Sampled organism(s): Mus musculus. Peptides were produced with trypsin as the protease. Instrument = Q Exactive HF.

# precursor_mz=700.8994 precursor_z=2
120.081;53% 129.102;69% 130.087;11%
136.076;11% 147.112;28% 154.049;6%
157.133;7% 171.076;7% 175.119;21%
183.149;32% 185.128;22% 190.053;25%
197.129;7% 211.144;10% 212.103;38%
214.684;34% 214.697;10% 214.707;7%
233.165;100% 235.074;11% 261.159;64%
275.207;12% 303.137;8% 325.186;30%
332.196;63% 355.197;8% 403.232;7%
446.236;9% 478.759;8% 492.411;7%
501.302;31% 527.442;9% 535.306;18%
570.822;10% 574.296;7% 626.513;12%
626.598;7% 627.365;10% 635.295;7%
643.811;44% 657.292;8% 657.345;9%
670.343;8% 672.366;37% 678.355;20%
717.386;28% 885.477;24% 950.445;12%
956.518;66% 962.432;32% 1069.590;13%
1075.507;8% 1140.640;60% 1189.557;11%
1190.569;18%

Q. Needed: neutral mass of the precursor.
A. The neutral mass is 1399.784 Da, from (m/z − 1.00728) × 2.

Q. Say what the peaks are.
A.
- 147.112: y1
- 275.207: y2
- 501.302: y4
- 672.366: y6
- 885.477: y8
- 956.518: y9
- 478.759: y9^2
- 1069.590: y10
- 535.306: y10^2
- 1140.640: y11
- 570.822: y11^2
- 627.365: y12^2
- 261.159: b2
- 332.196: b3
- 129.102: y1-18
- 130.087: y1-17
- 233.165: a2
- 157.133: int IA-28
- 185.128: int IA
- 212.103: int NP
- 355.197: int PEK
- 120.081: Imm-F

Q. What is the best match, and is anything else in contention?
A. FIALANVGNPEKK 0.99
Probably co-isolated: LPNLDC[Carbamidomethyl]IQNANK (2+, m/z 700.35): b2 211.144, b3 325.186, y4 446.236, y5 574.296, y8 962.432, y10 1189.557